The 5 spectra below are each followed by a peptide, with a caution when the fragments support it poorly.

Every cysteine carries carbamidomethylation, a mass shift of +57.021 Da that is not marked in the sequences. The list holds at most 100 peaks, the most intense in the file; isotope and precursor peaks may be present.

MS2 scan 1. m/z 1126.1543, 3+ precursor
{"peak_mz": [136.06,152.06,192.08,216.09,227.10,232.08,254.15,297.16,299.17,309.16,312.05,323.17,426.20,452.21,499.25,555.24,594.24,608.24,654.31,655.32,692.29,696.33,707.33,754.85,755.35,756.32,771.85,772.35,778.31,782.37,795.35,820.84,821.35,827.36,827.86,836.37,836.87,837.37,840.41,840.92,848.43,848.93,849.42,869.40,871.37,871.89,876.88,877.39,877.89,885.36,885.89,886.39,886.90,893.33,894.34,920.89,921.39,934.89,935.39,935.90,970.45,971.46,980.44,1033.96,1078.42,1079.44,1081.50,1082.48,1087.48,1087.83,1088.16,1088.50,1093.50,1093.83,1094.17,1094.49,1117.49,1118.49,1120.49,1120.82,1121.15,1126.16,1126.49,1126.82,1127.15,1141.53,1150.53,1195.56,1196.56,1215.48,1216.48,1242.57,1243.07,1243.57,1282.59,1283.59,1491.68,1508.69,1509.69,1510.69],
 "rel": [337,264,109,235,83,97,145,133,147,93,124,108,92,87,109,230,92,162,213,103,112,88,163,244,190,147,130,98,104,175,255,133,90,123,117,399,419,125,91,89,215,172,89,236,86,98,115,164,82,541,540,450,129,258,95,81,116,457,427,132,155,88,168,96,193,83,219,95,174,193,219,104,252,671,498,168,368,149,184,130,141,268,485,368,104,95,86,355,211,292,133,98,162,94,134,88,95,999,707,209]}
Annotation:
227.10  int. PE
254.15  b2
297.16  int. PAQ
299.17  y2
323.17  b3-H3PO4
426.20  y8-H2O²⁺
452.21  b4-H3PO4
499.25  y4
555.24  int. PAQEE
608.24  b10²⁺
654.31  int. PAQEEV
655.32  int. PAQEEV M+1
692.29  b12²⁺
707.33  y6-H2O
754.85  y14²⁺
755.35  y14²⁺ M+1
756.32  b13²⁺
771.85  b14-H3PO4²⁺
772.35  b14-H3PO4²⁺ M+1
778.31  b6
782.37  y7
795.35  b7-H3PO4
820.84  b14²⁺
821.35  b14²⁺ M+1
836.37  b15-H3PO4²⁺
836.87  b15-H3PO4²⁺ M+1
837.37  b15-H3PO4²⁺ M+2
869.40  y8
885.36  b15²⁺
893.33  b7
894.34  b7 M+1
934.89  b16²⁺
935.39  b16²⁺ M+1
935.90  b16²⁺ M+2
970.45  y9
971.46  y9 M+1
980.44  b9-H3PO4
1078.42  b9
1079.44  b9 M+1
1081.50  y20²⁺
1093.50  parent-H3PO4³⁺
1093.83  parent-H3PO4³⁺ M+1
1094.17  parent-H3PO4³⁺ M+2
1094.49  parent-H3PO4³⁺ M+3
1117.49  b10-H3PO4
1118.49  b10-H3PO4 M+1
1120.49  parent-NH3³⁺
1120.82  parent-NH3³⁺ M+1
1121.15  parent-NH3³⁺ M+2
1126.16  parent³⁺
1126.49  parent³⁺ M+1
1126.82  parent³⁺ M+2
1127.15  parent³⁺ M+3
1141.53  y21-NH3²⁺
1195.56  y11
1196.56  y11 M+1
1215.48  b10
1216.48  b10 M+1
1242.57  y23²⁺
1243.07  y23²⁺ M+1
1243.57  y23²⁺ M+2
1282.59  y12
1283.59  y12 M+1
1491.68  y14-NH3
1508.69  y14
1509.69  y14 M+1
1510.69  y14 M+2
Proposed peptide: R(+10.01)SS(+79.97)EEVDGQHPAQEEVPESPQTSGPEAENR(+10.01)
Conf.: moderate, 75%
Other candidates: R(+10.01)S(+79.97)SEEVDGQHPAQEEVPESPQTSGPEAENR(+10.01) (very weak, 25%)
Source protein: CapZ-interacting protein (RCSD1, Q6JBY9)
Observed mass: 3375.441 Da

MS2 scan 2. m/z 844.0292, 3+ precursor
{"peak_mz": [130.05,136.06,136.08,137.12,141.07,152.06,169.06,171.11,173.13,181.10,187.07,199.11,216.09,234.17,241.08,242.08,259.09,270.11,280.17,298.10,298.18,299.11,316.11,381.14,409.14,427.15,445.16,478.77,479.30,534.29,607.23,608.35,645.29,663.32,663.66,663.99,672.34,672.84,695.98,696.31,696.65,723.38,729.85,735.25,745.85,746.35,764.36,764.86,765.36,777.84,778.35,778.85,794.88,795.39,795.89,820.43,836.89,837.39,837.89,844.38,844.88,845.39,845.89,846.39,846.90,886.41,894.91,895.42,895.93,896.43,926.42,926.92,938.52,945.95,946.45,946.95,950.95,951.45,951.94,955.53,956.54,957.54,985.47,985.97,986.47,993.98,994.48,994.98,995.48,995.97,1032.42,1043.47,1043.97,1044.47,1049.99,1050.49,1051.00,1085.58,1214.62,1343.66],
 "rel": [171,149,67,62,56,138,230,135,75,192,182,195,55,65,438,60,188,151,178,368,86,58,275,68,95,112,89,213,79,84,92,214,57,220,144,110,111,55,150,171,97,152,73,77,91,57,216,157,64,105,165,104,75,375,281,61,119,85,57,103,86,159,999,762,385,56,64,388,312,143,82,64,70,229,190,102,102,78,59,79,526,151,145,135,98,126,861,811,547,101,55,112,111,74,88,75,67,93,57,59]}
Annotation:
136.08  imm(Y)
137.12  y1-H2O
169.06  b2-H2O
171.11  int. PT-CO
181.10  int. PT-H2O
187.07  b2
199.11  int. PT
234.17  int. PK(+8.01)
241.08  int. EE-H2O
242.08  int. EE-H2O M+1
259.09  int. EE
280.17  int. PTV-H2O
298.10  b3-H2O
298.18  int. PTV
299.11  b3-H2O M+1
316.11  b3
427.15  b4-H2O
445.16  b4
478.77  y8²⁺
479.30  y4
534.29  y9-H2O²⁺
608.35  y5
672.34  y11²⁺
672.84  y11²⁺ M+1
723.38  y6
729.85  y12²⁺
764.36  y13-H3PO4²⁺
764.86  y13-H3PO4²⁺ M+1
765.36  y13-H3PO4²⁺ M+2
845.89  y14-H3PO4²⁺
846.39  y14-H3PO4²⁺ M+1
846.90  y14-H3PO4²⁺ M+2
895.42  y15-H3PO4²⁺
895.93  y15-H3PO4²⁺ M+1
896.43  y15-H3PO4²⁺ M+2
938.52  y8-H2O
945.95  y16-H3PO4²⁺
946.45  y16-H3PO4²⁺ M+1
946.95  y16-H3PO4²⁺ M+2
956.54  y8
957.54  y8 M+1
994.48  y17-H3PO4²⁺
994.98  y17-H3PO4²⁺ M+1
995.48  y17-H3PO4²⁺ M+2
995.97  y17-H3PO4²⁺ M+3
1043.47  y17²⁺
1043.97  y17²⁺ M+1
1044.47  y17²⁺ M+2
1085.58  y9
1214.62  y10
1343.66  y11
Proposed peptide: EGEEPTVYS(+79.97)DEEEPK(+8.01)DESAR(+10.01)K(+8.01)
Conf.: very strong, 99%
Modifications: phosphorylation on S9, a heavy SILAC label on K15, a heavy SILAC label on R20 and a heavy SILAC label on K21
Calculated monoisotopic mass: 2529.0642 Da
Mass error: +0.6 ppm
Source protein: Membrane-associated progesterone receptor component 1 (PGRMC1, O00264)
Observed mass: 2529.066 Da

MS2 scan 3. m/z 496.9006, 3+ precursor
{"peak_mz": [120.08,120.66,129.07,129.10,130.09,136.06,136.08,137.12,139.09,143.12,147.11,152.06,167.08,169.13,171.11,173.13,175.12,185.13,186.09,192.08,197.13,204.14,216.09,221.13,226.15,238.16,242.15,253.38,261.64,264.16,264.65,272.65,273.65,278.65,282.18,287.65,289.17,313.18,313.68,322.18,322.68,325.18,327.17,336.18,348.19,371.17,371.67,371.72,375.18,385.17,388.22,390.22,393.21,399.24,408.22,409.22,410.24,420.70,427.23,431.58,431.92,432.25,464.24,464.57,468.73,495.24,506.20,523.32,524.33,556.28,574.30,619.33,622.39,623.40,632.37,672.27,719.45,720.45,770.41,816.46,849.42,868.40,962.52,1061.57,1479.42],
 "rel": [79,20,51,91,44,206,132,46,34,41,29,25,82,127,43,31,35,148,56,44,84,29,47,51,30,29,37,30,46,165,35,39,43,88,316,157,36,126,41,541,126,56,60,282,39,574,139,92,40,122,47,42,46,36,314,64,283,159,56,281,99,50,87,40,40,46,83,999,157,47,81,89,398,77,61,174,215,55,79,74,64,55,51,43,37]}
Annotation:
185.13  y1
221.13  b2-NH3
238.16  b2
282.18  y2
325.18  b3
385.17  b7-H3PO4²⁺
393.21  y3-NH3
408.22  b4-H3PO4
409.22  b4-H3PO4 M+1
410.24  y3
464.24  parent-H3PO4³⁺
506.20  b4
523.32  y4
524.33  y4 M+1
622.39  y5
623.40  y5 M+1
672.27  b6-H3PO4
719.45  y6
720.45  y6 M+1
868.40  b8-H3PO4
Proposed peptide: AR(+10.01)ST(+79.97)PS(+79.97)PVLQPR(+10.01)
Conf.: strong, 85%
Other candidates: AR(+10.01)S(+79.97)TPS(+79.97)PVLQPR(+10.01) (very weak, 15%)
Modifications: a heavy SILAC label on R2, phosphorylation on T4, phosphorylation on S6 and a heavy SILAC label on R12
Calculated monoisotopic mass: 1487.6802 Da
Mass error: -0.1 ppm
Source protein: Histone-lysine N-methyltransferase, H3 lysine-79 specific (DOT1L, Q8TEK3)
Observed mass: 1487.680 Da

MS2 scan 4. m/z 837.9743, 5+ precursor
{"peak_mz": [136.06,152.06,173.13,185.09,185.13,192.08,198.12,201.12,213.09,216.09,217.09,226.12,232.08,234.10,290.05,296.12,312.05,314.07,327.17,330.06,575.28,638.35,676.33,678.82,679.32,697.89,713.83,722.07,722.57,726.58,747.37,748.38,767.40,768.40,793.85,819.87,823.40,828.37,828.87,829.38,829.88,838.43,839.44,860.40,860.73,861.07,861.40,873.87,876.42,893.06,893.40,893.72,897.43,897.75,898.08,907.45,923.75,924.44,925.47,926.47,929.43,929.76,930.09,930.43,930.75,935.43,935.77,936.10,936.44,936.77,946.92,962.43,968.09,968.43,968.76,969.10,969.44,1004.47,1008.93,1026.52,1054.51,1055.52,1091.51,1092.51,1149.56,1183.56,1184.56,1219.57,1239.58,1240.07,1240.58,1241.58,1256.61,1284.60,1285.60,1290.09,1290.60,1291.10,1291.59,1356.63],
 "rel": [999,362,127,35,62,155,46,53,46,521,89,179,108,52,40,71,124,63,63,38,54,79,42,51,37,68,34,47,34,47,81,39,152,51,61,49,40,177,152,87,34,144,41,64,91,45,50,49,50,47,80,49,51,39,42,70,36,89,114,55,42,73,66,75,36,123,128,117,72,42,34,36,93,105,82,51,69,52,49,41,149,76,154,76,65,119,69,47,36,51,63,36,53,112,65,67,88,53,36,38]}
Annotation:
185.13  y1
217.09  b2
327.17  int. TPQ
638.35  b6
676.33  y5
678.82  y11²⁺
679.32  y11²⁺ M+1
747.37  y6
748.38  y6 M+1
767.40  b7
768.40  b7 M+1
819.87  y14-NH3²⁺
828.37  y14²⁺
828.87  y14²⁺ M+1
829.38  y14²⁺ M+2
829.88  y14²⁺ M+3
876.42  y7
893.06  y24³⁺
893.40  y24³⁺ M+1
893.72  y24³⁺ M+2
907.45  b9-H2O
925.47  b9
926.47  b9 M+1
968.09  y26³⁺
968.43  y26³⁺ M+1
968.76  y26³⁺ M+2
969.10  y26³⁺ M+3
1004.47  y8
1026.52  a10
1054.51  b10
1055.52  b10 M+1
1091.51  y9
1092.51  y9 M+1
1183.56  b11
1184.56  b11 M+1
1219.57  y10
1239.58  y23-H3PO4²⁺
1240.07  y23-H3PO4²⁺ M+1
1240.58  y23-H3PO4²⁺ M+2
1256.61  a12
1284.60  b12
1285.60  b12 M+1
1290.09  y24-H3PO4²⁺
1290.60  y24-H3PO4²⁺ M+1
1291.10  y24-H3PO4²⁺ M+2
1291.59  y24-H3PO4²⁺ M+3
1356.63  y11
Proposed peptide: TDR(+10.01)VGVEASEETPQTSSSSAR(+10.01)PGT(+79.97)PSDHQSQEASQFER(+10.01)
Conf.: very weak, 30%
Other candidates: TDR(+10.01)VGVEASEETPQTSS(+79.97)SSAR(+10.01)PGTPSDHQSQEASQFER(+10.01) (very weak, 20%); TDR(+10.01)VGVEASEETPQTSSS(+79.97)SAR(+10.01)PGTPSDHQSQEASQFER(+10.01) (very weak, 20%); TDR(+10.01)VGVEASEETPQTSSSS(+79.97)AR(+10.01)PGTPSDHQSQEASQFER(+10.01) (very weak, 15%); another sequence or form (very weak, 15%)
Source protein: GRB10-interacting GYF protein 2 (GIGYF2, Q6Y7W6)
Observed mass: 4184.835 Da

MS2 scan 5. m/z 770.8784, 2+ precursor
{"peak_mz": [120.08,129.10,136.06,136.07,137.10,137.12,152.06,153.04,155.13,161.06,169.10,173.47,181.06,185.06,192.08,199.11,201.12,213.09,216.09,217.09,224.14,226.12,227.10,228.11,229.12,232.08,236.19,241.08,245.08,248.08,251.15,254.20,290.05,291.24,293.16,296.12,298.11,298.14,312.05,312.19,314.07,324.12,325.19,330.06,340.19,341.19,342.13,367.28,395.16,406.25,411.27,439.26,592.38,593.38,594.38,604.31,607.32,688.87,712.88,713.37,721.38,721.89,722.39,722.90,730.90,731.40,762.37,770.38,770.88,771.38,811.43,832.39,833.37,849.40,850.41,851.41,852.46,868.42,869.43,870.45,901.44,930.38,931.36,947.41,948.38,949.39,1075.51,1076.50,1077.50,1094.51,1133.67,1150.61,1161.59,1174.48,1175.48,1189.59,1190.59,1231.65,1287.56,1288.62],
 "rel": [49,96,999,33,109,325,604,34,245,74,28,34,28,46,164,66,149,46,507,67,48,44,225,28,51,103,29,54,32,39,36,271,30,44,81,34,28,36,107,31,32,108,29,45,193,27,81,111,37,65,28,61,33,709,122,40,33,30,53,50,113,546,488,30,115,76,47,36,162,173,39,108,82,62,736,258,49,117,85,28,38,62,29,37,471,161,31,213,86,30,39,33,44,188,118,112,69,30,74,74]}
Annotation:
137.12  y1-H2O
155.13  y1
199.11  int. PE-CO
201.12  int. LS
213.09  int. DP
224.14  b2
227.10  int. PE
228.11  int. PE M+1
236.19  y2-H2O
254.20  y2
293.16  b3-H3PO4
324.12  int. DPE-H2O
340.19  int. PEI
341.19  int. PEI M+1
342.13  int. DPE
367.28  y3
406.25  b4-H3PO4
439.26  int. PEIV
593.38  y5
594.38  y5 M+1
607.32  b6-H3PO4
721.89  parent-H3PO4²⁺
722.39  parent-H3PO4²⁺ M+1
722.90  parent-H3PO4²⁺ M+2
762.37  parent-NH3²⁺
770.88  parent²⁺
771.38  parent²⁺ M+1
850.41  b9-H3PO4
851.41  b9-H3PO4 M+1
930.38  b9-H2O
931.36  b9-NH3
948.38  b9
949.39  b9 M+1
1076.50  b11-H3PO4
1077.50  b11-H3PO4 M+1
1150.61  y11
1174.48  b11
1175.48  b11 M+1
1189.59  b12-H3PO4
1190.59  b12-H3PO4 M+1
1287.56  b12
Proposed peptide: R(+10.01)GS(+79.97)LSNAGDPEIVK(+8.01)
Conf.: strong, 90%
Other candidates: R(+10.01)GSLS(+79.97)NAGDPEIVK(+8.01) (very weak, 5%)
Modifications: a heavy SILAC label on R1, phosphorylation on S3 and a heavy SILAC label on K14
Calculated monoisotopic mass: 1539.7413 Da
Mass error: +0.6 ppm
Source protein: Nardilysin (NRDC, O43847)
Observed mass: 1539.742 Da

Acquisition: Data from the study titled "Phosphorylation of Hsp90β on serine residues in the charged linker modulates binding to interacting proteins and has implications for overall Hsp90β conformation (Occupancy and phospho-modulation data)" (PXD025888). Taxonomy: Homo sapiens. For these measurements the instrument was Orbitrap Fusion.